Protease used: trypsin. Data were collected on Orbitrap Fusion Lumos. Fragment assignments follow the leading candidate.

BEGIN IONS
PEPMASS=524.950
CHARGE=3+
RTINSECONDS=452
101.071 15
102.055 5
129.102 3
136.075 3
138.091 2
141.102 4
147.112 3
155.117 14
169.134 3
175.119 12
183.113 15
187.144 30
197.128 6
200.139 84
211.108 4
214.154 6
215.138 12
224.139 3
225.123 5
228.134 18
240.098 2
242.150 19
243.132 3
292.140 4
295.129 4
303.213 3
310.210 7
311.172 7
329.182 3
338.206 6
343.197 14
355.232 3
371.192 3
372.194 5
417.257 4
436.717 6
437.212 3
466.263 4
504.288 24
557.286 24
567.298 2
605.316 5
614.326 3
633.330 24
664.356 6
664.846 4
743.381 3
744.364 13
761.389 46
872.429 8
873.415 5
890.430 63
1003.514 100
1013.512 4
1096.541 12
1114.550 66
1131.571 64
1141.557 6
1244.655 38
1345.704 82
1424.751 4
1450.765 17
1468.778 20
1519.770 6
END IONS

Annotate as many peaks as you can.
y8 1003.514, a2 200.139, y11 1345.704, y9-NH3 1114.550, y9 1131.571, y7 890.430, y6 761.389, y10 1244.655, internal-LT-CO 187.144, y5 633.330, y4 504.288, y9-H2O^2 557.286, internal-LQ 242.150, b2 228.134, imm(Q) 101.071, internal-TLQ 343.197, y6-NH3 744.364, internal-LT 215.138, y1 175.119, b3-H2O 311.172, y11-H2O^2 664.356, y7-H2O^2 436.717, internal-LT-H2O 197.128, internal-LQ-CO 214.154, imm(E) 102.055, y6-H2O^2 372.194, internal-LE-H2O 225.123, y11-NH3^2 664.846, y3 417.257, b2-NH3 211.108, y2 303.213, internal-QLE 371.192, b3 329.182, internal-LE 243.132, y6-H2O 743.381, internal-LQL 355.232

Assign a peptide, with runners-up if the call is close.
1. NLTLQLEQESNKR (0.99)

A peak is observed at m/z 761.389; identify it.
m/z 761.389: y6, the last 6 residues (QESNKR), charge 1+.

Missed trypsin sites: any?
Count: 1. Location: after K12.